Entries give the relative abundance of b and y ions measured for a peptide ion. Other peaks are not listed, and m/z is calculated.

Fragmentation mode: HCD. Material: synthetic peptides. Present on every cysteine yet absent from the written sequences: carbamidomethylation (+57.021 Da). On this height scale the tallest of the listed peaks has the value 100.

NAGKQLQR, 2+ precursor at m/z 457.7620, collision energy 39
BEGIN PEAKS
'544.320' '100' "y4"
'729.437' '88' "y6"
'175.119' '67' "y1"
'416.262' '54' "y3"
'186.087' '31' "b2"
'365.222' '24' "y6^2+"
'672.415' '23' "y5"
'303.178' '16' "y2"
'400.741' '16' "y7^2+"
'336.711' '13' "y5^2+"
'800.474' '11' "y7"
END PEAKS

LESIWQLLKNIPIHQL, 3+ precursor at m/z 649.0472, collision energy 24
BEGIN PEAKS
'852.004' '100' "y14^2+"
'243.134' '68' "b2"
'607.356' '57' "y5"
'751.946' '26' "y12^2+"
'916.525' '18' "y15^2+"
'613.351' '14' "b10^2+"
'330.166' '10' "b3"
'397.219' '10' "y3"
'808.488' '9' "y13^2+"
'843.490' '9' "b14^2+"
'304.182' '7' "y5^2+"
'834.483' '7' "y7"
'132.102' '6' "y1"
'658.906' '5' "y11^2+"
'669.893' '5' "b11^2+"
'983.556' '5' "b8"
'260.160' '4' "y2"
'481.793' '4' "y8^2+"
'907.520' '4' "b15^2+"
'1225.694' '4' "b10"
'962.578' '3' "y8"
'443.250' '2' "b4"
'510.303' '2' "y4"
'538.335' '2' "y9^2+"
'594.877' '2' "y10^2+"
'720.440' '2' "y6"
'757.388' '2' "b6"
'870.472' '2' "b7"
'1075.662' '2' "y9"
END PEAKS

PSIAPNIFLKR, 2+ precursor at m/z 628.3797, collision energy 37
BEGIN PEAKS
'887.546' '100' "y7"
'185.092' '45' "b2"
'958.583' '39' "y8"
'298.176' '26' "b3"
'1158.699' '22' "y10"
'175.119' '21' "y1"
'1071.667' '15' "y9"
'444.277' '12' "y7^2+"
'369.213' '9' "b4"
'563.366' '8' "y4"
'790.493' '8' "y6"
'676.450' '4' "y5"
'303.214' '3' "y2"
'479.795' '3' "y8^2+"
'416.298' '1' "y3"
END PEAKS

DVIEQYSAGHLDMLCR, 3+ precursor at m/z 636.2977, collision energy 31
BEGIN PEAKS
'215.103' '100' "b2"
'661.803' '92' "y11^2+"
'790.353' '90' "y13^2+"
'580.271' '66' "y10^2+"
'846.895' '63' "y14^2+"
'807.385' '53' "y6"
'1001.466' '50' "y8"
'694.301' '48' "y5"
'725.832' '43' "y12^2+"
'1159.535' '43' "y10"
'579.274' '39' "y4"
'501.236' '26' "y8^2+"
'1072.503' '26' "y9"
'472.726' '25' "y7^2+"
'536.755' '24' "y9^2+"
'944.444' '24' "y7"
'328.187' '22' "b3"
'1322.598' '22' "y11"
'175.119' '19' "y1"
'448.234' '12' "y3"
'335.150' '11' "y2"
'457.229' '8' "b4"
'748.351' '3' "b6"
'1450.657' '2' "y12"
END PEAKS

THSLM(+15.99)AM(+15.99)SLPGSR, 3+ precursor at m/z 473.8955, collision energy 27
BEGIN PEAKS
'416.225' '100' "y4"
'616.341' '18' "y6"
'657.302' '17' "b6"
'208.616' '13' "y4^2+"
'402.673' '11' "b7^2+"
'891.370' '11' "b8"
'446.189' '8' "b8^2+"
'586.265' '7' "b5"
'239.114' '5' "b2"
'329.155' '5' "b6^2+"
'529.309' '5' "y5"
'319.172' '4' "y3"
'804.338' '4' "b7"
'293.636' '3' "b5^2+"
'439.230' '3' "b4"
'502.731' '3' "b9^2+"
'175.119' '2' "y1"
'1004.454' '2' "b9"
'382.192' '1' "y7^2+"
'763.377' '1' "y7"
'834.414' '1' "y8"
END PEAKS

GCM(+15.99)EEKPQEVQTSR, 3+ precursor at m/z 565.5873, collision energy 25
BEGIN PEAKS
'739.351' '100' "y12^2+"
'665.833' '27' "y11^2+"
'218.059' '21' "b2"
'601.312' '13' "y10^2+"
'472.743' '10' "y8^2+"
'491.257' '10' "y4"
'536.791' '8' "y9^2+"
'944.480' '7' "y8"
'365.095' '5' "b3"
'590.326' '5' "y5"
'553.218' '4' "b9^2+"
'719.368' '4' "y6"
'363.199' '3' "y3"
'494.137' '3' "b4"
'623.180' '3' "b5"
'602.752' '2' "b10^2+"
'847.427' '2' "y7"
'1105.429' '2' "b9"
'295.666' '1' "y5^2+"
'751.275' '1' "b6"
END PEAKS

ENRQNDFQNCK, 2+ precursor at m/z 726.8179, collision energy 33
BEGIN PEAKS
'757.322' '100' "b6"
'307.143' '75' "y2"
'1032.449' '59' "b8"
'421.186' '51' "y3"
'696.313' '46' "y5"
'904.391' '43' "b7"
'1146.492' '40' "b9"
'662.297' '36' "y10^2+"
'147.113' '21' "y1"
'642.295' '14' "b5"
'653.765' '14' "b10^2+"
'400.194' '12' "b3"
'549.245' '10' "y4"
'811.340' '10' "y6"
'1306.523' '10' "b10"
'528.253' '7' "b4"
'925.383' '7' "y7"
'605.275' '6' "y9^2+"
'516.728' '5' "b8^2+"
'573.750' '5' "b9^2+"
'1053.442' '5' "y8"
'244.093' '2' "b2"
'379.165' '2' "b6^2+"
'452.699' '2' "b7^2+"
END PEAKS

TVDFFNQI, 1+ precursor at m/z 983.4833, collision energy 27
BEGIN PEAKS
'316.150' '100' "b3"
'463.219' '61' "b4"
'374.203' '60' "y3"
'610.287' '55' "b5"
'260.160' '32' "y2"
'724.330' '30' "b6"
'201.123' '29' "b2"
END PEAKS

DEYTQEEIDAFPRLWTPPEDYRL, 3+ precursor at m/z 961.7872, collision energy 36
BEGIN PEAKS
'451.266' '100' "y3"
'245.077' '69' "b2"
'880.960' '46' "y14^2+"
'938.473' '30' "y15^2+"
'771.907' '25' "y12^2+"
'1124.058' '25' "y18^2+"
'995.015' '23' "y16^2+"
'1059.536' '23' "y17^2+"
'889.441' '22' "y7"
'408.140' '17' "b3"
'845.441' '15' "y13^2+"
'1238.611' '14' "y20^2+"
'1188.087' '13' "y19^2+"
'509.188' '12' "b4"
'445.224' '10' "y7^2+"
'990.489' '7' "y8"
'566.293' '6' "y4"
'792.389' '6' "y6"
'766.289' '4' "b6"
'396.698' '3' "y6^2+"
'1320.142' '3' "y21^2+"
'288.203' '2' "y2"
'637.246' '2' "b5"
'1176.568' '2' "y9"
'723.380' '1' "y11^2+"
'1289.652' '1' "y10"
END PEAKS

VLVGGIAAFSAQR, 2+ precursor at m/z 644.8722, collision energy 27
BEGIN PEAKS
'213.160' '100' "b2"
'977.516' '88' "y10"
'1076.585' '57' "y11"
'538.796' '27' "y11^2+"
'920.495' '22' "y9"
'312.228' '13' "b3"
'863.473' '11' "y8"
'369.250' '6' "b4"
'595.338' '6' "y12^2+"
'426.271' '2' "b5"
'489.262' '2' "y10^2+"
'1189.669' '2' "y12"
'460.751' '1' "y9^2+"
END PEAKS

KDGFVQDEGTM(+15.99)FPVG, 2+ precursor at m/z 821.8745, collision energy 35
BEGIN PEAKS
'272.160' '100' "y3"
'419.229' '16' "y4"
'547.287' '10' "b5"
'790.373' '10' "b7"
'175.108' '9' "y2"
'675.346' '8' "b6"
'1077.485' '7' "b10"
'1224.520' '7' "b11"
'244.129' '6' "b2"
'919.416' '6' "b8"
'1371.589' '6' "b12"
'448.219' '4' "b4"
'612.764' '3' "b11^2+"
'976.437' '3' "b9"
'539.246' '2' "b10^2+"
'301.151' '1' "b3"
END PEAKS